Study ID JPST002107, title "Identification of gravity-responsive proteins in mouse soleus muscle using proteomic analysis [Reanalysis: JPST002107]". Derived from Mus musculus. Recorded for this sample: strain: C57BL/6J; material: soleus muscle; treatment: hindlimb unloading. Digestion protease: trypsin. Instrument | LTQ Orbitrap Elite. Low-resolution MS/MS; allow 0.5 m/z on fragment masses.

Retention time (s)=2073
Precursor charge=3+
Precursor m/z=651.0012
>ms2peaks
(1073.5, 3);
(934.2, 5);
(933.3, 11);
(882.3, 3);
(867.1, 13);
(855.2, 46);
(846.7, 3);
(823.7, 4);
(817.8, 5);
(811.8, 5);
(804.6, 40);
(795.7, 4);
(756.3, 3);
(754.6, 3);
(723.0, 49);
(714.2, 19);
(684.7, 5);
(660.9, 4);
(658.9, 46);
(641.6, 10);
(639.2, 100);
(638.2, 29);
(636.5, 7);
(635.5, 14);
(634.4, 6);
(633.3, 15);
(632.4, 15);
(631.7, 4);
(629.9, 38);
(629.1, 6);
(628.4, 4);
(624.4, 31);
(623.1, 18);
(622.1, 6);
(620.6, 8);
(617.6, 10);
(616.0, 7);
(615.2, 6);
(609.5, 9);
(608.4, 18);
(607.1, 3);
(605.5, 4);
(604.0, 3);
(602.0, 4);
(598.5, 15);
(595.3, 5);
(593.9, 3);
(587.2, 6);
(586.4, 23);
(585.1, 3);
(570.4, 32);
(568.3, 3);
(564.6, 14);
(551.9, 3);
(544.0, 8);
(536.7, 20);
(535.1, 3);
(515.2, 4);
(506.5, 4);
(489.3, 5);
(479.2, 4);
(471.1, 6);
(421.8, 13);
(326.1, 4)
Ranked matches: {"ELTYQTEEDRK[+43.0058]NILR": "possible", "ELTYQTEEDRK[+43.0058]NLLR": "possible"}
Precursor neutral mass: 1949.982 Da
Peaks accounted for (first sequence):
- y(4), 515.2
- y(6)++, 421.8
- y(8)++, 544.0
- y(10)++, 658.9
- y(11)++, 723.0
- y(12)++, 804.6
- y(12)+++, 536.7
- y(13)++, 855.2
- y(13)+++, 570.4
- b(5), 635.5
- b(10)++, 633.3
- b(10)-H2O++, 624.4
- y(9)++ or y(14)+++, 608.4
- b(5) 13C, 636.5